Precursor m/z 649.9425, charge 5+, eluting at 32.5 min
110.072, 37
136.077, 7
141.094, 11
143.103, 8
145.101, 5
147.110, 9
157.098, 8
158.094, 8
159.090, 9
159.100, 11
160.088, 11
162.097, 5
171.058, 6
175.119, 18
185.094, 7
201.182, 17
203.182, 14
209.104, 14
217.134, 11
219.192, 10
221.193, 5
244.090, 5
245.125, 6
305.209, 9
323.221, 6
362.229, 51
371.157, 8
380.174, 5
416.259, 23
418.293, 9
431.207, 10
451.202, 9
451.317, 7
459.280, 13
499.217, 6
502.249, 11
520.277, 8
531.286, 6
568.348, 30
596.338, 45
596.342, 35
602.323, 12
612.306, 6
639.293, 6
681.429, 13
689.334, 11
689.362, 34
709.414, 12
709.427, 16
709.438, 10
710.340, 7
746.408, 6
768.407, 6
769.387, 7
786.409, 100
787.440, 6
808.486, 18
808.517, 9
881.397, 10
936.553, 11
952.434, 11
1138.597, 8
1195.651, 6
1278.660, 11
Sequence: [iTRAQ8plex]-GPHLVQSDGTVPFWAHAGNAIPSADQIR
Certainty: 0.99
Error: +2.4 ppm
Backbone bonds with an ion: 14 of 27
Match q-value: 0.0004
From protein: Protein ERGIC-53 (Lman1, Q9D0F3)
Protein positions: 62-89
Precursor neutral mass: 3244.676 Da
Peak labels:
175.12: y1
416.26: y3
531.29: y4
602.32: y5
689.36: y6
786.41: y7
362.23: b1
459.28: b2
596.34: b3
709.43: b4
808.49: b5
936.55: b6
1138.60: b8
1195.65: b9
158.09: y1-NH3
768.41: y7-H2O
769.39: y7-NH3
1278.66: b10-H2O
568.35: a3
681.43: a4
209.10: int AH
217.13: int PF-CO
244.09: int DQ
245.13: int PF
371.16: int PSAD
431.21: int PFW
710.34: int PFWAHA
110.07: imm. H
159.09: imm. W
305.21: whole tag

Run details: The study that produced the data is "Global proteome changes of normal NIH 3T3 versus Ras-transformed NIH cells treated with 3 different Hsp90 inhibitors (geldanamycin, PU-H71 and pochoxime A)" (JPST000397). Species of origin: Mus musculus. Cell pellets after 24 h inhibitor or DMSO treatment; tryptic digestion, iTRAQ 8-plex labelling, peptide fractionation, LC-MS/MS on TripleTOF 5600, quantification with ProteinPilot. The sample: material: cultured fibroblast cells; time: 24 h treatment; medium: DMEM with 10% fetal bovine serum; mixed in run: normal NIH-3T3 and Ras-transformed NIH-3T3 cells treated with vehicle (DMSO), geldanamycin, PU-H71 or pochoxime A. The sample was digested using trypsin. The spectra were recorded on TripleTOF 5600.